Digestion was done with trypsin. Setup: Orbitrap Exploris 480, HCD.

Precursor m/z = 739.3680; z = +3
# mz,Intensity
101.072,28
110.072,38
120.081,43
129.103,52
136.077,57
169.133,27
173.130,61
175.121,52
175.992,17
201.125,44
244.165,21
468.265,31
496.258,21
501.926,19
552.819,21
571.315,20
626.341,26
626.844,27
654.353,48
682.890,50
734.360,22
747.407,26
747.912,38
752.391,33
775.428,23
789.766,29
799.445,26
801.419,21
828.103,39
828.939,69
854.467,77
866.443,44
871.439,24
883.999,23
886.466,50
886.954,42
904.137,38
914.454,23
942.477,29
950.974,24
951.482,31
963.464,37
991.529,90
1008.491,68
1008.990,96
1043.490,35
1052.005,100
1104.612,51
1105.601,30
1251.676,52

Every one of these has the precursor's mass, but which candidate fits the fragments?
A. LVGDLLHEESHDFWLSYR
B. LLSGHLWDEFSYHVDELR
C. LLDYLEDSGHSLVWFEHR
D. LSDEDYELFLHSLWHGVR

D
b and y ions that find a matching peak: 3 for A, 2 for B, 2 for C and 17 for D.

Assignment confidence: firm
Explained peaks:
110.07 → Imm-H
120.08 → Imm-F
136.08 → Imm-Y
173.13 → a2
175.12 → y1
201.13 → b2
468.27 → y4
496.26 → y8(2+)
626.34 → y10(2+)
626.84 → y10(2+) 13C
654.35 → y5
682.89 → y11(2+)
747.41 → y12(2+)
747.91 → y12(2+) 13C
828.94 → y13(2+)
854.47 → y7
886.47 → y14(2+)
950.97 → y15(2+)
951.48 → y15(2+) 13C
991.53 → y8
1008.49 → y16(2+)
1008.99 → y16(2+) 13C
1043.49 → y17-NH3(2+)
1052.01 → y17(2+)
1104.61 → y9
1251.68 → y10